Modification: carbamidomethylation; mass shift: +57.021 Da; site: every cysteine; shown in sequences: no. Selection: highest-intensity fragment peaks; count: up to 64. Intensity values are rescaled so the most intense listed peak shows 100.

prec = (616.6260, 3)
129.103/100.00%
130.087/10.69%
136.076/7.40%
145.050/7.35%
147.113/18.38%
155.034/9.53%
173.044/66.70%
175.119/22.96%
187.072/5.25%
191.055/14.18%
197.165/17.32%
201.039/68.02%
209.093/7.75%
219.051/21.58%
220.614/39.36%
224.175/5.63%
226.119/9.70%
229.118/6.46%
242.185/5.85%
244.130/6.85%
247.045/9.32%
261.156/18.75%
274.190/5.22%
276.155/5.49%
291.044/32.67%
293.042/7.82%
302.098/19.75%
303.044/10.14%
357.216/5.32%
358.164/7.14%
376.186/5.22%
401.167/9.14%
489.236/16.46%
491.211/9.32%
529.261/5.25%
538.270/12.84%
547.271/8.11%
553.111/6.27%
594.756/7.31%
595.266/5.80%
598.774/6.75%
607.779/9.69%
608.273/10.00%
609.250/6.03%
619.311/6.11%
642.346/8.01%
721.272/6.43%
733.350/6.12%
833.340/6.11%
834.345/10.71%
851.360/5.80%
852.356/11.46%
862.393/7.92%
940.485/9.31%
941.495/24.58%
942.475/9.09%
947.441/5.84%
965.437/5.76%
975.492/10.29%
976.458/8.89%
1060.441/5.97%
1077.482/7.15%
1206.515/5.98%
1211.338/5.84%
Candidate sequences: {"KIN[+0.9840]GEVETNENKDDNK": "almost certain, 98%"}
Molecular formula: C74H122N22O33; Calculated mass: 1846.8545 Da; Bonds covered: 11 of 15; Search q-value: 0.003; Organism: Plasmodium falciparum; Precursor neutral mass: 1846.856 Da; Order not shown by the fragments: K1-I2, G4-V6, T8-N9
Annotated peaks:
m/z 147.113: y1
m/z 261.156: y2
m/z 376.186: y3
m/z 491.211: y4
m/z 619.311: y5
m/z 733.350: y6
m/z 862.393: y7
m/z 1077.482: y9
m/z 1206.515: y10
m/z 242.185: b2
m/z 357.216: b3
m/z 642.346: b6
m/z 129.103: y1-H2O
m/z 130.087: y1-NH3
m/z 244.130: y2-NH3
m/z 594.756: y10-H2O++
m/z 224.175: b2-H2O

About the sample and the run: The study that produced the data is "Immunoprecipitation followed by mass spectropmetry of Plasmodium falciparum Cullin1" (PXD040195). The analysed material came from Plasmodium falciparum 3D7. Sample details: material: parasite lysate (asexual erythrocytic stages); genotype: GFP-expressing control; treatment: GFP-Trap immunoprecipitation; time: asynchronous culture; medium: RPMI 1640-albumax with human erythrocytes; extract: GFP-Trap eluate, in-gel tryptic digest. Protease used: trypsin. Acquired on Q Exactive HF with HCD.